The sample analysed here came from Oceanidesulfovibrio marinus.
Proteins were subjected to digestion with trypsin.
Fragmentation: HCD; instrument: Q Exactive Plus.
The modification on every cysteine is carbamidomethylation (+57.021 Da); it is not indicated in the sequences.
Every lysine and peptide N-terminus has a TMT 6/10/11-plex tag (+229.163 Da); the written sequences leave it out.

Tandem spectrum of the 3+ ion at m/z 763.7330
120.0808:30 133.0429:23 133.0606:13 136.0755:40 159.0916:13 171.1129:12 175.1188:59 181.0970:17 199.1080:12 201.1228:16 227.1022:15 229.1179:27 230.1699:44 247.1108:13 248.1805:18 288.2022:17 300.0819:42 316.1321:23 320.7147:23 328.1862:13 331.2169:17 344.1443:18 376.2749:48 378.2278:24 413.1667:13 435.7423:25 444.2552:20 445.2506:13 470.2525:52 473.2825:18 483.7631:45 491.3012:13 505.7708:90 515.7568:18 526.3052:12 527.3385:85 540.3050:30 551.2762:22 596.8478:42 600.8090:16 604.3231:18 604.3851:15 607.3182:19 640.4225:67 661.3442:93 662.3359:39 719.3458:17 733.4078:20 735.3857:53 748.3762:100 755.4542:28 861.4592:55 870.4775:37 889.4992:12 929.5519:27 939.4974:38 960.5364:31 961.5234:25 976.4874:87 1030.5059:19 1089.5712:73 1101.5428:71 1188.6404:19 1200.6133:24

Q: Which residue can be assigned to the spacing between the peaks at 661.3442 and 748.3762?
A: A gap of 87.0320 fits serine (S), residue mass 87.0320.

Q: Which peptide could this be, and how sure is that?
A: TPVLDDCAVLDLSGMNAIR (99%)

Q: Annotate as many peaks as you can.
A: 133.0429 -> immonium C(cam); 171.1129 -> int. AV; 175.1188 -> y1; 201.1228 -> int. LS; 229.1179 -> int. LD; 230.1699 -> cleaved tag; 288.2022 -> y2; 328.1862 -> int. VLD; 331.2169 -> b1; 344.1443 -> int. LDD; 473.2825 -> y4; 527.3385 -> b3; 604.3231 -> y5; 640.4225 -> b4; 661.3442 -> y6; 748.3762 -> y7; 755.4542 -> b5; 861.4592 -> y8; 870.4775 -> b6; 976.4874 -> y9; 1030.5059 -> b7; 1089.5712 -> y10; 1101.5428 -> b8; 1188.6404 -> y11; 1200.6133 -> b9
Further peaks fit a co-eluting peptide: FAAVDVGAPTLSPEVLDK, 3+, precursor 763.11. Ions: 376.2749 -> y1; 491.3012 -> y2; 604.3851 -> y3; 733.4078 -> b5; 889.4992 -> b7; 929.5519 -> y6; 960.5364 -> b8